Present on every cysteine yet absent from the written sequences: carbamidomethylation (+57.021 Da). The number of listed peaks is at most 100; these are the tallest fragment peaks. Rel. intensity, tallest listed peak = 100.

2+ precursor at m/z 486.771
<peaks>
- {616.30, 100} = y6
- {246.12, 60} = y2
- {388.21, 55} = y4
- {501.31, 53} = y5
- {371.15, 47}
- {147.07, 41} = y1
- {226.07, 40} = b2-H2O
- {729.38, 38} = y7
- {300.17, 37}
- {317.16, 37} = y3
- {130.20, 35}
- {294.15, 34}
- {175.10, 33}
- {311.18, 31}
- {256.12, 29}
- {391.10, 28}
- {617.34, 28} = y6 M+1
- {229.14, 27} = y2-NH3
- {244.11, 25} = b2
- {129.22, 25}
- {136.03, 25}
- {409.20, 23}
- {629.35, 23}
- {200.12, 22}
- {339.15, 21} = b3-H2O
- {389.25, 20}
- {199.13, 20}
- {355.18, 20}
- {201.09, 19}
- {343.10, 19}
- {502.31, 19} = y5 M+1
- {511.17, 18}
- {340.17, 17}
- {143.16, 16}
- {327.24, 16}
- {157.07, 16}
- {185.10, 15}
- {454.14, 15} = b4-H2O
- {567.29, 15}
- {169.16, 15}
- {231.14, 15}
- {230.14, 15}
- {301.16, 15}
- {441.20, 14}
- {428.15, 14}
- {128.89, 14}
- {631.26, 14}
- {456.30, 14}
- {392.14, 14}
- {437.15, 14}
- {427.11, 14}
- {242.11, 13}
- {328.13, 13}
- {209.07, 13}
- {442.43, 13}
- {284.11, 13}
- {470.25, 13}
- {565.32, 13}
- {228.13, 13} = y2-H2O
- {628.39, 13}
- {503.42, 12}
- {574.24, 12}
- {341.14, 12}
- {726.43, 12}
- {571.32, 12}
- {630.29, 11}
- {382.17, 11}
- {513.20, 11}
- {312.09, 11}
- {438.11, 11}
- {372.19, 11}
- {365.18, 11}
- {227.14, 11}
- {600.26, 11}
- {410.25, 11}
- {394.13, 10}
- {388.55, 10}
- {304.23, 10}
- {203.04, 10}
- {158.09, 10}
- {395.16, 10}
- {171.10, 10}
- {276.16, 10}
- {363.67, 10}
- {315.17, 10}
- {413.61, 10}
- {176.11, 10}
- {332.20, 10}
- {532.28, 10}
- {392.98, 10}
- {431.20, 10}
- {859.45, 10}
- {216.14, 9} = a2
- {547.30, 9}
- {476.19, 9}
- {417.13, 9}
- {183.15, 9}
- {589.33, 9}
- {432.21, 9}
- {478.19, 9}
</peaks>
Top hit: ENIDIAAVK
Confidence: secure, 99%
Modified residues: none | Molecular formula: C42H73N11O15 | Monoisotopic mass: 971.5288 Da | Share of listed intensity explained: 31% | Bond coverage: 7 of 8 | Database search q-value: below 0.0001 | Measured neutral mass: 971.527 Da

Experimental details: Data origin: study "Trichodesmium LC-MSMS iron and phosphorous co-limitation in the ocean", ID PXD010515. Sample: Trichodesmium erythraeum IMS101. Experimental condition: strain: IMS101. The digesting enzyme was trypsin. MS instrument: Orbitrap Fusion. Fragment tolerance: 0.5 m/z.